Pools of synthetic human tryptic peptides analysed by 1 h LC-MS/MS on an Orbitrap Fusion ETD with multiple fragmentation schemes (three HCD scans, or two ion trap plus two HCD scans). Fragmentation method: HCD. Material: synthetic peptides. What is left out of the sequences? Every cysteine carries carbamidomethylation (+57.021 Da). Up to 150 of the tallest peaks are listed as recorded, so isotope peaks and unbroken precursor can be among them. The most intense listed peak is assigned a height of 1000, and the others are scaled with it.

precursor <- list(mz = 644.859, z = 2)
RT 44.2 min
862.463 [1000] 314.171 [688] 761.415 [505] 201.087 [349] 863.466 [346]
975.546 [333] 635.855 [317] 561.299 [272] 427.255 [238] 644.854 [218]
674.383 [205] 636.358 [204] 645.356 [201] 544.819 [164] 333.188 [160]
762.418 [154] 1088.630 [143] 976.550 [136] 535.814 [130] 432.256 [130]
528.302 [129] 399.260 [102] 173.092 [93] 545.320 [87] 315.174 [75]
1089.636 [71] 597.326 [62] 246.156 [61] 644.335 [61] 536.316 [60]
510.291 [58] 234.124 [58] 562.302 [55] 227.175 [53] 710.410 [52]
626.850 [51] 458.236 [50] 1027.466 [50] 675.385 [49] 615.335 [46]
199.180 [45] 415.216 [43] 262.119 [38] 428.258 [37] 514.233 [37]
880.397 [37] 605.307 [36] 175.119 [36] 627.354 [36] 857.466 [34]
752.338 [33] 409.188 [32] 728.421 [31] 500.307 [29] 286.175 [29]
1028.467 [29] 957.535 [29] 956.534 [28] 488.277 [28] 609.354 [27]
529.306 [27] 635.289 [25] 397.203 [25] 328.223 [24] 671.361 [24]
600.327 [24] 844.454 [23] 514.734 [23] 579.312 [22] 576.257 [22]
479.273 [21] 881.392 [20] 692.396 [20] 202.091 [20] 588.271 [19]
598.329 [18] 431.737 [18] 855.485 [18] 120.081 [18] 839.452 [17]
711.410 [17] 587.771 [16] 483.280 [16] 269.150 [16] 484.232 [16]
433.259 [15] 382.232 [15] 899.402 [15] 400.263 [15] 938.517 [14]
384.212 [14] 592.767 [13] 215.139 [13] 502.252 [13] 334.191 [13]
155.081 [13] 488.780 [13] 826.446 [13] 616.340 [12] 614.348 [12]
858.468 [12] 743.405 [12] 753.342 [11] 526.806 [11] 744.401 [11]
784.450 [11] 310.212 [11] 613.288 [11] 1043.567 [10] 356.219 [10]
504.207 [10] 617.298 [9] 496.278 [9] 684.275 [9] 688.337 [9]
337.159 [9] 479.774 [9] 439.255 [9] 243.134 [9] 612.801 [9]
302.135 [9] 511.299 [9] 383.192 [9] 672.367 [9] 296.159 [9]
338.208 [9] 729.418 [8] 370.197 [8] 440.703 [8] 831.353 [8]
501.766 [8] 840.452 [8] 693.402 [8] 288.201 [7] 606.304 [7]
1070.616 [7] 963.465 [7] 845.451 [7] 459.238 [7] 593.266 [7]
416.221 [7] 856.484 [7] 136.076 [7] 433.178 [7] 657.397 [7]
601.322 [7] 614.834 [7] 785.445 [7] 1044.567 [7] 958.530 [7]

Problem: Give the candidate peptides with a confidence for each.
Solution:
1) AELLTSLEVSAR (99%)

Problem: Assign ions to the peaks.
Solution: 173.092 (a2+), 175.119 (y1+), 199.180 (int LL-CO), 201.087 (b2+), 202.091 (b2+ isotope), 215.139 (int LT), 227.175 (int LL), 243.134 (int EL), 246.156 (y2+), 286.175 (a3+), 296.159 (b3-H2O+), 310.212 (int LLT-H2O), 314.171 (b3+), 315.174 (b3+ isotope), 328.223 (int LLT), 333.188 (y3+), 334.191 (y3+ isotope), 338.208 (int ELL-H2O), 356.219 (int ELL), 399.260 (a4+), 400.263 (a4+ isotope), 427.255 (b4+), 428.258 (b4+ isotope), 431.737 (y8++), 432.256 (y4+), 433.259 (y4+ isotope), 479.273 (y9-H2O++), 479.774 (y9-H2O++ isotope), 488.277 (y9++), 488.780 (y9++ isotope), 500.307 (a5+), 510.291 (b5-H2O+), 511.299 (b5-H2O+ isotope), 528.302 (b5+), 529.306 (b5+ isotope), 535.814 (y10-H2O++), 536.316 (y10-H2O++ isotope), 544.819 (y10++), 545.320 (y10++ isotope), 561.299 (y5+), 562.302 (y5+ isotope), 597.326 (b6-H2O+), 598.329 (b6-H2O+ isotope), 615.335 (b6+), 616.340 (b6+ isotope), 635.855 (p-H2O++), 636.358 (p-H2O++ isotope), 674.383 (y6+), 675.385 (y6+ isotope), 710.410 (b7-H2O+), 711.410 (b7-H2O+ isotope), 728.421 (b7+), 729.418 (b7+ isotope), 743.405 (y7-H2O+), 761.415 (y7+), 762.418 (y7+ isotope), 839.452 (b8-H2O+), 840.452 (b8-H2O+ isotope), 844.454 (y8-H2O+), 845.451 (y8-H2O+ isotope), 857.466 (b8+), 858.468 (b8+ isotope), 862.463 (y8+), 863.466 (y8+ isotope), 938.517 (b9-H2O+), 956.534 (b9+), 957.535 (y9-H2O+), 958.530 (y9-H2O+ isotope), 975.546 (y9+), 976.550 (y9+ isotope), 1043.567 (b10+), 1044.567 (b10+ isotope), 1070.616 (y10-H2O+), 1088.630 (y10+), 1089.636 (y10+ isotope)